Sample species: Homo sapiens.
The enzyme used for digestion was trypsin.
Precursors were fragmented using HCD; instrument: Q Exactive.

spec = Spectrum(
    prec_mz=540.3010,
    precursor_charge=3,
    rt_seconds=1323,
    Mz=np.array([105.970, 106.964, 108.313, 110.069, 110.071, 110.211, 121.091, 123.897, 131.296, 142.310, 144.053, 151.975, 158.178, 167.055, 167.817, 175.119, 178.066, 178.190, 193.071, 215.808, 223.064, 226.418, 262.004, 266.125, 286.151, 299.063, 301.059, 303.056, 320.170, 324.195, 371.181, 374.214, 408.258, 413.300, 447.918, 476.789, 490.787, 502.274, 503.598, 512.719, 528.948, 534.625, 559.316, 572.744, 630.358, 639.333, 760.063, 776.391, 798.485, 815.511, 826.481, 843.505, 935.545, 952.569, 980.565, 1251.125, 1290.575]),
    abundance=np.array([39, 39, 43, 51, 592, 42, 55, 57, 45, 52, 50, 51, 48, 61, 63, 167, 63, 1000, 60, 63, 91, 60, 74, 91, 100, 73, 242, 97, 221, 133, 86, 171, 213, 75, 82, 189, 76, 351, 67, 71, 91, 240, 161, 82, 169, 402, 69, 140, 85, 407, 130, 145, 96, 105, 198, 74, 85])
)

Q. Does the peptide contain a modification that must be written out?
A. Yes, the following: a TMT 6/10/11-plex tag on the N-terminus.

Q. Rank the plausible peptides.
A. [+229.1629]-RFGGPVHHQAQR
How sure: 99%
Not ruled out: none

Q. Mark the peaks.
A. 110.071 immonium H, 175.119 y1, 266.125 internal HQ, 286.151 y2-NH3, 320.170 y5²⁺, 324.195 b4²⁺, 374.214 y3, 490.787 b7²⁺, 502.274 y4, 534.625 precursor-NH3³⁺, 559.316 b8²⁺, 630.358 b4-NH3, 639.333 y5, 776.391 y6, 815.511 a6, 826.481 b6-NH3, 843.505 b6, 952.569 a7, 980.565 b7